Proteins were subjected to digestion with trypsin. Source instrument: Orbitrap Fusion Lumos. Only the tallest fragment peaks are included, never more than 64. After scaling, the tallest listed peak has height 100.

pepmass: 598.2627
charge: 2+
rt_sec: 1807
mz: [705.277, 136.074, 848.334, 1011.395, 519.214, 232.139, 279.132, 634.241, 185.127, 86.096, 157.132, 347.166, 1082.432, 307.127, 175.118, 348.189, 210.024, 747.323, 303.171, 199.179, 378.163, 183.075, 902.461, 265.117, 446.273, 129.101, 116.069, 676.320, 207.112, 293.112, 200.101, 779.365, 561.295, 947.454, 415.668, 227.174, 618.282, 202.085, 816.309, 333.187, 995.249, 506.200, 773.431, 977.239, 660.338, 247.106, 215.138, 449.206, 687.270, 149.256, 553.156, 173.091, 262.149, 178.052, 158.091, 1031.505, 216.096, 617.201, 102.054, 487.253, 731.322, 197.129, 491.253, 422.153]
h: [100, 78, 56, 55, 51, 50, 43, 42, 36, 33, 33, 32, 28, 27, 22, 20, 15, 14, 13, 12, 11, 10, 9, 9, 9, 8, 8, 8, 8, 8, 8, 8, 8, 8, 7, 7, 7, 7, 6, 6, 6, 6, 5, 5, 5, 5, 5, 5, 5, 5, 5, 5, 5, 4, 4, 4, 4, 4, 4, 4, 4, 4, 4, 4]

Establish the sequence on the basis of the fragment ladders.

Precursor m/z 598.2627 at 2+ works out to 1194.511 Da neutral mass.

Start at 19.018 (water plus a proton) and follow the y series from the C-terminus:
y1 175.118: +156.100 = R
y2 232.139: +57.021 = G
y3 347.166: +115.027 = D
y5 519.214: +172.048 = a gap that fits D + G (order open)
y6 634.241: +115.027 = D
y7 705.277: +71.036 = A
y8 848.334: +143.057 = E(+14.02)
y9 1011.395: +163.061 = Y
y10 1082.432: +71.037 = A
Subtract the last y ion from the whole peptide (MH+): 113.09 = L/I

b series, read from the N-terminus, beginning at a proton (1.007):
b2 185.127: +184.120 = a gap that fits A + L/I (order open)
b3 348.189: +163.062 = Y
b4 491.253: +143.064 = E(+14.02)

Sequence with mass gaps: LAYE(+14.02)AD[172.048 Da]DGR. Each L may be isoleucine.

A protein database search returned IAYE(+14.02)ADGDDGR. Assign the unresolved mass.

172.048 = GD (calculated 172.048)
Calculated mass 1194.515 Da; observed 1194.511 Da.

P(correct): 90%
Ions assigned: y7 at 705.277, imm Y at 136.074, y8 at 848.334, y9 at 1011.395, y5 at 519.214, y2 at 232.139, internal-YE(+14.02)-CO at 279.132, y6 at 634.241, b2 at 185.127, imm L/I at 86.096, a2 at 157.132, y3 at 347.166, y10 at 1082.432, internal-YE(+14.02) at 307.127, y1 at 175.118, b3 at 348.189, internal-AYE(+14.02) at 378.163, y8-H2O^2 at 415.668, y9^2 at 506.200, y7-H2O at 687.270, y1-NH3 at 158.091, b4 at 491.253